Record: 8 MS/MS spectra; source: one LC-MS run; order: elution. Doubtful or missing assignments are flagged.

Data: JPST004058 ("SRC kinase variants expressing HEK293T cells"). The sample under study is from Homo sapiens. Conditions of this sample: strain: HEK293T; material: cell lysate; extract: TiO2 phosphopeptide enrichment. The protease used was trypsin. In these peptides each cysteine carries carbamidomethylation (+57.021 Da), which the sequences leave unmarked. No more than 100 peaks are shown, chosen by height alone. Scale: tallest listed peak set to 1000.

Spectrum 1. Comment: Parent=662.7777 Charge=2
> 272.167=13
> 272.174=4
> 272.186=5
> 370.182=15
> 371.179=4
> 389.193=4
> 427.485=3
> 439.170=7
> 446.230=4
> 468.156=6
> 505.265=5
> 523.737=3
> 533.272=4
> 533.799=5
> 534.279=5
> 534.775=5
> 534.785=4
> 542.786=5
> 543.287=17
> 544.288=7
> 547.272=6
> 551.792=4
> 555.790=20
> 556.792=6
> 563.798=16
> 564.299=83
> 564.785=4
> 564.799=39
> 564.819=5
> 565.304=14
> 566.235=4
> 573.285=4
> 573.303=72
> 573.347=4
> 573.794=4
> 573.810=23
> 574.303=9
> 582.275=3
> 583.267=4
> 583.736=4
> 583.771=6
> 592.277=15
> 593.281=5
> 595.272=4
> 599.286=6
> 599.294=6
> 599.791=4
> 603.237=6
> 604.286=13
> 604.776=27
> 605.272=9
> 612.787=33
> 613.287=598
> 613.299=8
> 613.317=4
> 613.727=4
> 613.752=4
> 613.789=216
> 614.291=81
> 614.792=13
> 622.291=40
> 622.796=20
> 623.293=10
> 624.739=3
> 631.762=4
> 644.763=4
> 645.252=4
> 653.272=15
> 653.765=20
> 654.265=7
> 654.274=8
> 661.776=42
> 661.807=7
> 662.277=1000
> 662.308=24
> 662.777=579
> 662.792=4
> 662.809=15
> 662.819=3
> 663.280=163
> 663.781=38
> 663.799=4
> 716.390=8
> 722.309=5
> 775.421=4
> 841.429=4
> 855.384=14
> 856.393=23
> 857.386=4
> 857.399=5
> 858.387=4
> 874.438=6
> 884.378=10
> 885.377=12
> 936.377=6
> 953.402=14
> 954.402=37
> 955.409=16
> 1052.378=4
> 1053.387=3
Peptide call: M[Oxidation]QLWPPSS[Phospho]WP
Conf.: 25%
Other possibilities: M[Oxidation]QLWPPS[Phospho]SWP 5%; another sequence or form 70%
Too few site-determining ions to place the modification firmly.
Annotated peaks (best match):
- y7, 936.377
- b3, 389.193
- b7, 856.393
- b3-18, 371.179
- precursor-18^2, 653.765
- precursor^2, 662.777
- precursor-18^2 iso1, 654.265
- b7 iso1, 857.399

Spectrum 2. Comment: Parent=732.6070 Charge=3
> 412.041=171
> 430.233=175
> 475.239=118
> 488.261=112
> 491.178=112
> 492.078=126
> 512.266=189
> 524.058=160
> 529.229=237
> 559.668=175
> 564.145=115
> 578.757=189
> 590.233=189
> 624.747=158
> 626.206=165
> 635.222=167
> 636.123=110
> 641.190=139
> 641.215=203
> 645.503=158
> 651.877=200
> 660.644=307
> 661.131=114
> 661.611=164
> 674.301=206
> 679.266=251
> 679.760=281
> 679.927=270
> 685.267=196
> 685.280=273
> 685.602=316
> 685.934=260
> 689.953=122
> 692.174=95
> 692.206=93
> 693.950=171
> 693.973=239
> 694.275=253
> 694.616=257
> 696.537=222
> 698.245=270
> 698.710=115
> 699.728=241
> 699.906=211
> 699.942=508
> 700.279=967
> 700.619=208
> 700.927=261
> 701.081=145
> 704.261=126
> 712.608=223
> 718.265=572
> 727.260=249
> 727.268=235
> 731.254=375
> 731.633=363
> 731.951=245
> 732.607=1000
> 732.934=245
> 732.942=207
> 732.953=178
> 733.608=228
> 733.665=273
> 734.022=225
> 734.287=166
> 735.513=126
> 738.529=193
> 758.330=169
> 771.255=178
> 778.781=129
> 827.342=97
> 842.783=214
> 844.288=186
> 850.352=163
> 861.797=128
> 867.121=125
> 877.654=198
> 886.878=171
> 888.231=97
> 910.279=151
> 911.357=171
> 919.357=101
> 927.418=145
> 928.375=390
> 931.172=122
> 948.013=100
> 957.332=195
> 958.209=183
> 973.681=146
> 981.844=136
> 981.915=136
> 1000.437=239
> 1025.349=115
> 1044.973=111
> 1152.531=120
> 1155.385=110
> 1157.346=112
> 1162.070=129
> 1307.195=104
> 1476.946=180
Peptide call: no confident match

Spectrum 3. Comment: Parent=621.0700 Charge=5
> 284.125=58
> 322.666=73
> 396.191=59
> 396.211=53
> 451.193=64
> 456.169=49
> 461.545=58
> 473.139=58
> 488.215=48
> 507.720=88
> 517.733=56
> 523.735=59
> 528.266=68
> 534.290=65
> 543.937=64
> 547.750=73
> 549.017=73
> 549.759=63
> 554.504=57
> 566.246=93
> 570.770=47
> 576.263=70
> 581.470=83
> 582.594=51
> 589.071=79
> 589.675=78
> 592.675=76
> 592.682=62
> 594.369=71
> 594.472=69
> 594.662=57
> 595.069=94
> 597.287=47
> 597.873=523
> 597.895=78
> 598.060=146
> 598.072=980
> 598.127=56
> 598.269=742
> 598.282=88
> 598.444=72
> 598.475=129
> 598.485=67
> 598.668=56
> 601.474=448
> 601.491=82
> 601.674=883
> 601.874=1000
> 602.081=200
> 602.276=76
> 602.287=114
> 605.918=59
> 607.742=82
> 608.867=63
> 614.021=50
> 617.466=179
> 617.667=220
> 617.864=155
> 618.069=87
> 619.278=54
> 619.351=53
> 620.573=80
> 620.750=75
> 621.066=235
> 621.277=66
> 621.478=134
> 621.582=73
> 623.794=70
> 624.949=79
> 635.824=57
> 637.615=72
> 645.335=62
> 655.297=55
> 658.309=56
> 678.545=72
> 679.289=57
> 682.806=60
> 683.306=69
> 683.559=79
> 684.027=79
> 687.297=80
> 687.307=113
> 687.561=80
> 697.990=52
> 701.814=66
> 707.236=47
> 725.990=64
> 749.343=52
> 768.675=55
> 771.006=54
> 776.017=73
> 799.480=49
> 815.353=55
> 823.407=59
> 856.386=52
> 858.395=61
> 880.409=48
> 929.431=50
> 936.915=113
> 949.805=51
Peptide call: unassigned

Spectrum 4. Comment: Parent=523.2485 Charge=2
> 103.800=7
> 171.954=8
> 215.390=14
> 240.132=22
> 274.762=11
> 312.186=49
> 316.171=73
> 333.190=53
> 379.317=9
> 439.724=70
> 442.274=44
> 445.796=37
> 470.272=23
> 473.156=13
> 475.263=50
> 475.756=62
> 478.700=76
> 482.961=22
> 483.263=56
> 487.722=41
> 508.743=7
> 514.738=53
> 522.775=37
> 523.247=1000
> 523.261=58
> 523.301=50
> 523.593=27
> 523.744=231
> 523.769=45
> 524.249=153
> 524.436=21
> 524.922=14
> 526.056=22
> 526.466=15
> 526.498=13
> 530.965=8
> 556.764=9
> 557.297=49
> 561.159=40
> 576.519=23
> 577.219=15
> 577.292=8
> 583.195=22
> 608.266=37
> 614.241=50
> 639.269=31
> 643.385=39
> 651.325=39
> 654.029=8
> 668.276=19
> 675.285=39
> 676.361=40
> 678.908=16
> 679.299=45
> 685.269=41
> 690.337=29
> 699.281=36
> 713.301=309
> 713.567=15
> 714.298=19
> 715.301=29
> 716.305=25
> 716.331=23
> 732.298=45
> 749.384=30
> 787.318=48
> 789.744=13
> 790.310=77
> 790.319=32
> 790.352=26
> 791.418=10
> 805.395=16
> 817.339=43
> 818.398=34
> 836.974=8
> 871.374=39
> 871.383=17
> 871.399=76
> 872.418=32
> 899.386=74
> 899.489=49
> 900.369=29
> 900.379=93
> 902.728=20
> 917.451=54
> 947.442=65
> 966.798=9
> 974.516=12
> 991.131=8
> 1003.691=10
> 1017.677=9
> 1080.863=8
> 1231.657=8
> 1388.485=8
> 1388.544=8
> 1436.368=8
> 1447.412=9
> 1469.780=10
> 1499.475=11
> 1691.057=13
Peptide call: VRDVY[Phospho]WK
Conf.: 55%
Other possibilities: another sequence or form 45%
Annotated peaks:
- y2, 333.190
- y4, 675.285
- y5, 790.319
- b4, 470.272
- b5, 713.301
- b6, 899.386
- y2-17, 316.171
- a4, 442.274
- a6, 871.383
- precursor-17^2, 514.738
- precursor^2, 523.247
- b5 iso1, 714.298

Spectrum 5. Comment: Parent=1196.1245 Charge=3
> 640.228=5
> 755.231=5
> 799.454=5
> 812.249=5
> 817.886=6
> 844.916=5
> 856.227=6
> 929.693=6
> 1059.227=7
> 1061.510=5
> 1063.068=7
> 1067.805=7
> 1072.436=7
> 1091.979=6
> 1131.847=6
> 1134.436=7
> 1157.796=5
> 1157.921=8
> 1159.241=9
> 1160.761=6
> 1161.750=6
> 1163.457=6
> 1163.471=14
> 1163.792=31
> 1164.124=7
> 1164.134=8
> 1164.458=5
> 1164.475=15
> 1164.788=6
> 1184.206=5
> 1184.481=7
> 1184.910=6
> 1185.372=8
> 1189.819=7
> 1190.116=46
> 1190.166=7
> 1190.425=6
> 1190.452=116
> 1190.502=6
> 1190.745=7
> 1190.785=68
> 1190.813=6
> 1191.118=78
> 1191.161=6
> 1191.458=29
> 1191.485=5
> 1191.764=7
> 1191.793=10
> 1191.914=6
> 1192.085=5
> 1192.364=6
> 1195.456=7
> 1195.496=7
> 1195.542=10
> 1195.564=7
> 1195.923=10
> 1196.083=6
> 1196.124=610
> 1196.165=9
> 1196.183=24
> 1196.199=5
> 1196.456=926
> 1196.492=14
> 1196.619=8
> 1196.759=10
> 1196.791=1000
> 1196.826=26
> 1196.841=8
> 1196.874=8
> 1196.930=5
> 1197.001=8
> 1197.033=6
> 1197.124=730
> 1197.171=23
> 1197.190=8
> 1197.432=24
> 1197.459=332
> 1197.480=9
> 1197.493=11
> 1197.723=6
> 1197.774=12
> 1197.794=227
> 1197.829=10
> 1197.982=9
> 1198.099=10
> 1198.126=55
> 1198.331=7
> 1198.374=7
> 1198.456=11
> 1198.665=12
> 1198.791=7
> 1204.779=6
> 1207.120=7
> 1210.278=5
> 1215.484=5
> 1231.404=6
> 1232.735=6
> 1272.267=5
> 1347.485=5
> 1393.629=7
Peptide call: none found

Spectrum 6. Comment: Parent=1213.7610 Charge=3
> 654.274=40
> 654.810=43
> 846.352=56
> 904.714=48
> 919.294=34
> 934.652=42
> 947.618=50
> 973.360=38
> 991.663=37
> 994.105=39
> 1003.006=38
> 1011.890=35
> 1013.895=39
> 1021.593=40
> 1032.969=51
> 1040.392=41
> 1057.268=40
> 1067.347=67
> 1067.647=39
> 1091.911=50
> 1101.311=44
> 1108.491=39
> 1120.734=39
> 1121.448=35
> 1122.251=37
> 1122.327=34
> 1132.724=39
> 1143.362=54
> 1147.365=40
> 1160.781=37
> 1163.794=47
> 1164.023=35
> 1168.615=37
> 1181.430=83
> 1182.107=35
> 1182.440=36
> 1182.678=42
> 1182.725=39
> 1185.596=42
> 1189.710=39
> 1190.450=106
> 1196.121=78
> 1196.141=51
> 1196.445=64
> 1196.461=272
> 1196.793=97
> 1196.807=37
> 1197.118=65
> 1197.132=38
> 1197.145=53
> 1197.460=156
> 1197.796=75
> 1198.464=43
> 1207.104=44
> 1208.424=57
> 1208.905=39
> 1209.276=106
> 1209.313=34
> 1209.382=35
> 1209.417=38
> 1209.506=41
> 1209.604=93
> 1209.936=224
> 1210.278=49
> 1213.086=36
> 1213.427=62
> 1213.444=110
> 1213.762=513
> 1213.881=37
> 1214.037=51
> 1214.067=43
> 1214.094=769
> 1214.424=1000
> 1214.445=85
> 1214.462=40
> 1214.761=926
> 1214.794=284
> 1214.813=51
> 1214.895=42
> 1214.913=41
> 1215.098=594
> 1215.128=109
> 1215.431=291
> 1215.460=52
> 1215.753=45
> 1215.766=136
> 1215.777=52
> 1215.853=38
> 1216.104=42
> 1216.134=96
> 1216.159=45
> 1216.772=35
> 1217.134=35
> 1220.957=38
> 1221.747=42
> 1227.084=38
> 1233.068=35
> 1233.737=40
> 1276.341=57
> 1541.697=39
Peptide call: no peptide assigned

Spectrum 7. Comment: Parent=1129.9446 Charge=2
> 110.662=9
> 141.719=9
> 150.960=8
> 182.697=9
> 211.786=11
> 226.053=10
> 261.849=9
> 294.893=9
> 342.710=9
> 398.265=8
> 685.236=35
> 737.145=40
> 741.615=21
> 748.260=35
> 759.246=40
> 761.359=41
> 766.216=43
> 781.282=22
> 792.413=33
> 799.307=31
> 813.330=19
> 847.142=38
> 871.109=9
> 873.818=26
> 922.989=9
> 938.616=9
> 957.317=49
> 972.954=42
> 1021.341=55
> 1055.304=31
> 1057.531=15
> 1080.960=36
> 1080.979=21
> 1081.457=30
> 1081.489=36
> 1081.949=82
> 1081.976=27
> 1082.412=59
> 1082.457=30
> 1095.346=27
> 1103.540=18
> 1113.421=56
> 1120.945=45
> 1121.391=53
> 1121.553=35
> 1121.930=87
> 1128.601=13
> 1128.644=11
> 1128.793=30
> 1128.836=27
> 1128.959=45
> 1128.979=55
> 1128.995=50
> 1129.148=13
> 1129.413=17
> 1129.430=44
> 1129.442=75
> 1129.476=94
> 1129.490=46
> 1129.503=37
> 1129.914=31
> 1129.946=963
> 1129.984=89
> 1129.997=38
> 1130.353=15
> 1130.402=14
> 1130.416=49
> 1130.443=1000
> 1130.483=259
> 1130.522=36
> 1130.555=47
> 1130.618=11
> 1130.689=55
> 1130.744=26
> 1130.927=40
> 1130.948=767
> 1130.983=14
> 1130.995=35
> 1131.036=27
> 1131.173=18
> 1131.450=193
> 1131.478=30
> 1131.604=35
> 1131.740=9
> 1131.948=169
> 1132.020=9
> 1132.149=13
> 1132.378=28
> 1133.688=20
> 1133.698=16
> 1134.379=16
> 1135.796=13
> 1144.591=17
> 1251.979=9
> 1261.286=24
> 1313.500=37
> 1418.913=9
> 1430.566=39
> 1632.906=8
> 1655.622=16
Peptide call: unidentified

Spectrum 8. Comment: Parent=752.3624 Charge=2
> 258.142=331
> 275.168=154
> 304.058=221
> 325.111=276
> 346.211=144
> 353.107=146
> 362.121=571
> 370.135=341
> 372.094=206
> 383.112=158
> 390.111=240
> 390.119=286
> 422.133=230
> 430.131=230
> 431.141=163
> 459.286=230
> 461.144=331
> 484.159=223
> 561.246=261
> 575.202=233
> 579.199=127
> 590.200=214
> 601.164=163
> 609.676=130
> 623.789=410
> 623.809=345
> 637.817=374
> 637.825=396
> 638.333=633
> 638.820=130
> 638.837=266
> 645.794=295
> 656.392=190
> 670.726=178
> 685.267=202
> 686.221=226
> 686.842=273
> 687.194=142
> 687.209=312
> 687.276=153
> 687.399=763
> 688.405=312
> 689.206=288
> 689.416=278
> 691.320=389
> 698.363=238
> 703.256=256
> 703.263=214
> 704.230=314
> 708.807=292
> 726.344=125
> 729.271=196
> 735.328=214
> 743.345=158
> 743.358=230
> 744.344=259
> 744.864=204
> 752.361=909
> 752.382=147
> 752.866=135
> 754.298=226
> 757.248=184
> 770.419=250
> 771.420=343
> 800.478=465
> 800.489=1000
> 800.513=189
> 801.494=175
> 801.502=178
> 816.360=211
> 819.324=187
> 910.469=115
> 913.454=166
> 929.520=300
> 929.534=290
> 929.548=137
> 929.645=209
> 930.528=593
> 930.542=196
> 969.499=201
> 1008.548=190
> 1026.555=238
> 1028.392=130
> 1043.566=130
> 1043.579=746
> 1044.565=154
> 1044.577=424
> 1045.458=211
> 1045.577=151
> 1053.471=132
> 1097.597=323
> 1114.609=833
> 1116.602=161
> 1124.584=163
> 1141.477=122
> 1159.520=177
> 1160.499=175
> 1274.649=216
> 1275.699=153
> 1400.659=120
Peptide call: no peptide assigned